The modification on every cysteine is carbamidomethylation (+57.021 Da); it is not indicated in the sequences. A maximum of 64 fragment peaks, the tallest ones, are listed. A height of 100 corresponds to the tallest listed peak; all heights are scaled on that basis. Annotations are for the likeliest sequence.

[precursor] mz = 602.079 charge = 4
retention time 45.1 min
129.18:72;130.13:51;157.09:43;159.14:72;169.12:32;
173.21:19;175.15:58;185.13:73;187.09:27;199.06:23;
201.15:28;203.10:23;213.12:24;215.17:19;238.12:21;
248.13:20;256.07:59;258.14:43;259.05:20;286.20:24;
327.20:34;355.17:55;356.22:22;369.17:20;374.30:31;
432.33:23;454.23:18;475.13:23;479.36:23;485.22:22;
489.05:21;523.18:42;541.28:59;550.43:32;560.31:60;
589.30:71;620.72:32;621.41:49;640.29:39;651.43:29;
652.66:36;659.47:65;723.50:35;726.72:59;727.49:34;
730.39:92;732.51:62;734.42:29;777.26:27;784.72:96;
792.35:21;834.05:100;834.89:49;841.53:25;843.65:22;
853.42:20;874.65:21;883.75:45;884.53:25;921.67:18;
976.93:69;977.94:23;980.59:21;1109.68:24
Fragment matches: 374.30 is y3 +ARK | 560.31 is y5 +GE | 659.47 is y6 +V | 730.39 is y7 +A | 980.59 is y9 +HI | 1109.68 is y10 +E | 726.72 is y13^2 +TNK | 784.72 is y14^2 +D | 834.05 is y15^2 +V | 883.75 is y16^2 +V | 589.30 is y16^3 | 976.93 is y17^2 +W | 651.43 is y17^3 | 355.17 is b4 | 454.23 is b5 +V | 640.29 is b6 +W | 286.20 is y2-NH3 | 169.12 is a2 | 256.07 is a3 | 485.22 is y4-H2O or y13^3 | 159.14 is imm W
Top candidate: VPSAVWVVDTNKEHIAVGEARK [0.98]
Monoisotopic mass: 2404.2863 Da
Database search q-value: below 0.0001

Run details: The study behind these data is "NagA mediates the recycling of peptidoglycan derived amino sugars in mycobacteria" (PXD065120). The material is from Mycolicibacterium smegmatis. Sample details: material: whole cells; medium: Middlebrook 7H9; time: mid-exponential phase (OD600 0.8); genotype: wild type. The proteins had been digested by trypsin. Mass spectrometer: Orbitrap Fusion. Fragments were measured at unit resolution, so match them within 0.5 m/z.